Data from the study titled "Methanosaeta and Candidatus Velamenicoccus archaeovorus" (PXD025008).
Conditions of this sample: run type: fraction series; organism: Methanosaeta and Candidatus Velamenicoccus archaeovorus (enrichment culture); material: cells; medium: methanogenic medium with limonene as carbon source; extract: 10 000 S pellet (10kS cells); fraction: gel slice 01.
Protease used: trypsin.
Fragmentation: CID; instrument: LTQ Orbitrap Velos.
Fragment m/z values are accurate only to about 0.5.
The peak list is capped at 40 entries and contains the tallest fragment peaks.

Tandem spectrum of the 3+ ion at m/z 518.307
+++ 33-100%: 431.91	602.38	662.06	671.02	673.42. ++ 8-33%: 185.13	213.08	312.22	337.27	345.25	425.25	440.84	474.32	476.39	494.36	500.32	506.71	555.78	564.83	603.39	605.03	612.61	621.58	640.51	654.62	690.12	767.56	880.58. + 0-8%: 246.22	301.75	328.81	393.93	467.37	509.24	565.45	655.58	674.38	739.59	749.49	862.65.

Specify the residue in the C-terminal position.
R (arginine).

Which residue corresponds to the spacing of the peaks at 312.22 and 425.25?
The difference is 113.03, which corresponds to leucine or isoleucine (L/I), residue mass 113.08.

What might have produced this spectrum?
  IVVLSGPTIAQEVAR (99%)

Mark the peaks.
246.22 is y2; 345.25 is y3; 474.32 is y4; 602.38 is y5; 301.75 is y5(2+); 673.42 is y6; 337.27 is y6(2+); 393.93 is y7(2+); 564.83 is y11(2+); 621.58 is y12(2+); 671.02 is y13(2+); 312.22 is b3; 425.25 is b4; 767.56 is b8; 880.58 is b9; 440.84 is b9(2+); 476.39 is b10(2+); 605.03 is b12(2+); 654.62 is b13(2+); 690.12 is b14(2+); 555.78 is y11-H2O(2+); 612.61 is y12-H2O(2+); 662.06 is y13-H2O(2+); 494.36 is b5-H2O; 749.49 is b8-H2O; 862.65 is b9-H2O; 431.91 is b9-H2O(2+); 467.37 is b10-H2O(2+); 185.13 is a2; 603.39 is y5 iso1; 674.38 is y6 iso1

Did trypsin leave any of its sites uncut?
None were missed.

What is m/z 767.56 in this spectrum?
The peak at m/z 767.56 belongs to b8, i.e. the first 8 residues (IVVLSGPT), charge 1+.